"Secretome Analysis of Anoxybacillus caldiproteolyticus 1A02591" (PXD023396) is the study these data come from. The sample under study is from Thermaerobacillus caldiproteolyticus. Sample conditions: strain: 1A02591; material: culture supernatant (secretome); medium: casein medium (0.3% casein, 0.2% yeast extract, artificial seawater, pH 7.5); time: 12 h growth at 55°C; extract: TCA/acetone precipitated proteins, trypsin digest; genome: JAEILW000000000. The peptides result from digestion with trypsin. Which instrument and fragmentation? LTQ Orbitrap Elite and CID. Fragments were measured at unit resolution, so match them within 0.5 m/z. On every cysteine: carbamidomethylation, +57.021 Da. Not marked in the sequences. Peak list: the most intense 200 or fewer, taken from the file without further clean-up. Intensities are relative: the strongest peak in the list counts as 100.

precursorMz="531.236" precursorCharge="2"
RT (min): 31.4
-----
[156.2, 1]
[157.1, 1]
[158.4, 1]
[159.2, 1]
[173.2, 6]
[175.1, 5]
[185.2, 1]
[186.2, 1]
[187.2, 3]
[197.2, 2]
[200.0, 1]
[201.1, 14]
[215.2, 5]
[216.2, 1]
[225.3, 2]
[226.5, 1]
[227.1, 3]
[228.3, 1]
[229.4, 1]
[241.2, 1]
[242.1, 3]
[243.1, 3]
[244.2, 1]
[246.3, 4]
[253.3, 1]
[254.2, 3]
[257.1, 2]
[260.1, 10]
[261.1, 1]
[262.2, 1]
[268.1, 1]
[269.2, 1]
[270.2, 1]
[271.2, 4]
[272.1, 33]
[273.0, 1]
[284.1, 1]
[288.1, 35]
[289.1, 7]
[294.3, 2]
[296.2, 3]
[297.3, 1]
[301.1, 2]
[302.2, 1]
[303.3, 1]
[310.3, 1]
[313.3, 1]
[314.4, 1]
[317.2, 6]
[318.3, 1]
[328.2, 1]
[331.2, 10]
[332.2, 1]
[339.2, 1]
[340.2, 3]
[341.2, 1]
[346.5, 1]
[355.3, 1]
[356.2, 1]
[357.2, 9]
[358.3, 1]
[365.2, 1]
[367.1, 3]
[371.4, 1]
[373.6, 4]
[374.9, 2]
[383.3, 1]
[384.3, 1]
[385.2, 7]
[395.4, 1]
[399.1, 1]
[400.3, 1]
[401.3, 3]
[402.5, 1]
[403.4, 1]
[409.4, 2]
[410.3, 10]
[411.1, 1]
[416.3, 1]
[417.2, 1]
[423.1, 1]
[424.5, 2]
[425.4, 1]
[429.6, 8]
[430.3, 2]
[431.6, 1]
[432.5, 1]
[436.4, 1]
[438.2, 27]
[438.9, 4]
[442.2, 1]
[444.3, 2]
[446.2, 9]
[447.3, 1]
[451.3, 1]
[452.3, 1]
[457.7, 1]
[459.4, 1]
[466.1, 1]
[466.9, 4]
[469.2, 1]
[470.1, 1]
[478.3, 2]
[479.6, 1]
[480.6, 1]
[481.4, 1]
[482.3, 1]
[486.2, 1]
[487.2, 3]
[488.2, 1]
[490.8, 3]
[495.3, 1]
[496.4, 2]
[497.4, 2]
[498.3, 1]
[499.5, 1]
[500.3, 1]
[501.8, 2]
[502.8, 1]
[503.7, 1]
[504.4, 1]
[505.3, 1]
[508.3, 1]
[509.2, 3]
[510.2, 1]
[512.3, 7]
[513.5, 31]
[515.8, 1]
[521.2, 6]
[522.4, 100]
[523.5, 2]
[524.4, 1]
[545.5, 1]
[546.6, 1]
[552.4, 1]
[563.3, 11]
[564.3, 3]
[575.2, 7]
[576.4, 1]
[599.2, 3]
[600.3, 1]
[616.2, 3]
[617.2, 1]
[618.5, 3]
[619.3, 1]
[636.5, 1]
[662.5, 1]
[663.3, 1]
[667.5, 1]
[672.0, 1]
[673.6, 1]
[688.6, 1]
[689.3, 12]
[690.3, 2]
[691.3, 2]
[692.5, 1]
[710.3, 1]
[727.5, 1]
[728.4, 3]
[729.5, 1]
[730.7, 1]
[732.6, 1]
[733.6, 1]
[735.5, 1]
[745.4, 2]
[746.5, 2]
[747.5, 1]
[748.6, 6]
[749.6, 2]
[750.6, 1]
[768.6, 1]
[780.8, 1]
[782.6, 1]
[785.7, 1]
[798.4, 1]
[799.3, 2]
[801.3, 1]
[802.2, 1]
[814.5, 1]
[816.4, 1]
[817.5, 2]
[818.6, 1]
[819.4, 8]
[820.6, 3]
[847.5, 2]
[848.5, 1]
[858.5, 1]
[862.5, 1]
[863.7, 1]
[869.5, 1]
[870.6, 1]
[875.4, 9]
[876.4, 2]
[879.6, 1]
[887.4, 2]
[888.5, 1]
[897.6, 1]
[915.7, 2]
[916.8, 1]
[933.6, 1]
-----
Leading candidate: GEWNEEAAR (confidence 0.99)
Modifications: none
Molecular formula: C44H64N14O17
Monoisotopic mass: 1060.4574 Da
Bonds covered: 7 of 8
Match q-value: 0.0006
From protein: NH(3)-dependent NAD(+) synthetase (nadE, A0A7V9Z409)
Ion assignments: 522.4 = precursor-H2O^2 | 288.1 = y(5)^2 | 438.2 = y(7)^2 | 689.3 = y(6) | 446.2 = y(4) | 875.4 = y(7) | 575.2 = y(5) | 317.2 = y(3) | 175.1 = y(1) | 246.3 = y(2) | 616.2 = b(5) | 487.2 = b(4) | 599.2 = b(5)-NH3 | 887.4 = b(8) | 690.3 = y(6)+i | 876.4 = y(7)+i | 576.4 = y(5)+i | 447.3 = y(4)+i | 488.2 = b(4)+i | 600.3 = b(5)-NH3+i | 617.2 = b(5)+i | 888.5 = b(8)+i